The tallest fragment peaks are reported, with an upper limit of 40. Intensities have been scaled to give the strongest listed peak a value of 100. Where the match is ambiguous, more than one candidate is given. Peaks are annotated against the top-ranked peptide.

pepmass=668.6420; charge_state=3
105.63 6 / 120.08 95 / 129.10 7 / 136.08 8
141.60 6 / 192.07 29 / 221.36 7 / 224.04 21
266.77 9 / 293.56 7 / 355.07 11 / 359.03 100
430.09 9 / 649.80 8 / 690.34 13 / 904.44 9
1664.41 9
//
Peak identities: no ion series assigned
Peptide call: KGC[+71.0371]GTHAEMLQGEC[+71.0371]LER (confidence 30%); something unlisted (confidence 70%)
Measured neutral mass: 2002.904 Da

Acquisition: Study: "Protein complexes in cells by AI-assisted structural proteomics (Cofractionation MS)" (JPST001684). The material is from Bacillus subtilis subsp. subtilis str. 168. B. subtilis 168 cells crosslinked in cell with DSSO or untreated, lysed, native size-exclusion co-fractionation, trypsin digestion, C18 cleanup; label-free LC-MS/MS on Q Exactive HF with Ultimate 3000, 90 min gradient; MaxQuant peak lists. Sample details: strain: 168. Digestion of the proteins employed trypsin.